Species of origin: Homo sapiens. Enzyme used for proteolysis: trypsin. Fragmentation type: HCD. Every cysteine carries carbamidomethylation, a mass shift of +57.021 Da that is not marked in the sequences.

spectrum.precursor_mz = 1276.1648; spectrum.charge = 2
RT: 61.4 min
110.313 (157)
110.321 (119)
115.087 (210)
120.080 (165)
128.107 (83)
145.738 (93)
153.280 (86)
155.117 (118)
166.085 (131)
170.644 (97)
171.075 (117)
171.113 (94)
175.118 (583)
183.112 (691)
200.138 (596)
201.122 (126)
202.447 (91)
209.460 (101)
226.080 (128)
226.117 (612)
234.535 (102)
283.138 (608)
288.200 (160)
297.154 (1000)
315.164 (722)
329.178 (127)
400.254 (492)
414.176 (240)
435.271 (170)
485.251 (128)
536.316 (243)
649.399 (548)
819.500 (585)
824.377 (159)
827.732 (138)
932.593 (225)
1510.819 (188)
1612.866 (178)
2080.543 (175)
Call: VTNIPQGMVTDQFGMIGLLTFIR, 90%
Modified residues: none
Calculated monoisotopic mass: 2550.3338 Da
Precursor mass error: -7.4 ppm
Intensity explained: 67%
Species: Homo sapiens
Neutral mass: 2550.315 Da
What each peak is: 297.154 (b3-H2O) | 315.164 (b3) | 183.112 (b2-H2O) | 226.117 (int. PQ) | 283.138 (int. PQG) | 819.500 (y7) | 175.118 (y1) | 649.399 (y5) | 536.316 (y4) | 414.176 (int. PQGM) | 932.593 (y8) | 1510.819 (y13) | 435.271 (y3) | 120.080 (Imm-F) | 288.200 (y2) | 329.178 (int. TNI) | 201.122 (b2) | 171.113 (int. IG)